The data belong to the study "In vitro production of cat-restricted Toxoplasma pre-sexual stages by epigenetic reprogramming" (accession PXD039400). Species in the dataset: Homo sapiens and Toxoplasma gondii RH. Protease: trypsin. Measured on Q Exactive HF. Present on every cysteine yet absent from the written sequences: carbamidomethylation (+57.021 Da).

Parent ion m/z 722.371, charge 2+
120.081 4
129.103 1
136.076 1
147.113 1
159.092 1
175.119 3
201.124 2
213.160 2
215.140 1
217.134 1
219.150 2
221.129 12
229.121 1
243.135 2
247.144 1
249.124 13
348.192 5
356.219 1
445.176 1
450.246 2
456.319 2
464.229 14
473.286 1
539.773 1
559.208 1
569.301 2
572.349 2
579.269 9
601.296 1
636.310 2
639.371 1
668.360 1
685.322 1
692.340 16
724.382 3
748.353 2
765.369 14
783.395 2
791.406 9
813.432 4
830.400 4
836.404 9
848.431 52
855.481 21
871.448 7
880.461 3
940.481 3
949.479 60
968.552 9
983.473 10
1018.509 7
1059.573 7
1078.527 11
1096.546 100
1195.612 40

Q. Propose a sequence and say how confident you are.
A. TFVFTGVLDSMAR
Confidence in the match: 99%

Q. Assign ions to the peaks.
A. [(120.081, "immonium F"), (175.119, "y1+"), (213.160, "VL internal"), (219.150, "FV-CO internal"), (221.129, "a2+"), (247.144, "FV internal"), (249.124, "b2+"), (348.192, "b3+"), (464.229, "y4+"), (539.773, "y10-H2O++"), (692.340, "y6+"), (791.406, "y7+"), (848.431, "y8+"), (949.479, "y9+"), (1078.527, "y10-H2O+"), (1096.546, "y10+"), (1195.612, "y11+")]

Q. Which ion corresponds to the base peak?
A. The identity of the m/z 1096.546 peak is y10+: the last 10 residues (FTGVLDSMAR), charge 1+.